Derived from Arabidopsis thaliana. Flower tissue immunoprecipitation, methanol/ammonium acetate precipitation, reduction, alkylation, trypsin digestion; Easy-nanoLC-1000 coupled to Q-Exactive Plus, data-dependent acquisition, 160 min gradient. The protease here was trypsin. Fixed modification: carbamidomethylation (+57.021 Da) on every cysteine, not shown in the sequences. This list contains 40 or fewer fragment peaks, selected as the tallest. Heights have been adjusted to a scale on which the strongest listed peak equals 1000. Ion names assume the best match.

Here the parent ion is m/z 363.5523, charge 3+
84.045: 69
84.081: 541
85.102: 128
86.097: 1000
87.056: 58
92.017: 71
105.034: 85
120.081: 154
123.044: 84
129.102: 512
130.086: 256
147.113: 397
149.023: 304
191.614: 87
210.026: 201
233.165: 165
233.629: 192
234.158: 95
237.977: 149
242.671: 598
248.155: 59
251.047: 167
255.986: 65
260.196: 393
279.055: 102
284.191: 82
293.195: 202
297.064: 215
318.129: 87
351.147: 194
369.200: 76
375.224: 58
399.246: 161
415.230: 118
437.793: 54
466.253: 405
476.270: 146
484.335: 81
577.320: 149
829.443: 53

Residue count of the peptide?
It has 9 residues.

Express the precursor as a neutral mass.
1087.635 Da, obtained as 3 × (m/z − 1.00728).

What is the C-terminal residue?
Lysine (K).

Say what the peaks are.
m/z 147.113: y1
m/z 260.196: y2
m/z 375.224: y3
m/z 476.270: y4
m/z 577.320: y5
m/z 399.246: b3
m/z 415.230: b7^2+
m/z 129.102: y1-H2O
m/z 130.086: y1-NH3
m/z 191.614: b3-NH3^2+
m/z 248.155: b4-NH3^2+
m/z 318.129: int. TTD
m/z 84.081: imm. K-NH3
m/z 86.097: imm. L/I
m/z 87.056: imm. N

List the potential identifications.
RKNITTDLK
Confidence: confident

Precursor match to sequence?
Using the theoretical m/z of 363.5523, one obtains an error of +0.1 ppm.

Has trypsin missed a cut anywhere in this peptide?
Yes, 2: after R1 and K2.

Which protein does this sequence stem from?
Mitochondrial outer membrane protein porin 1 (VDAC1, Q9SRH5), residues 62 to 70; it is shared, with other genes numbering 1.

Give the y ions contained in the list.
y1, y2, y3, y4 and y5.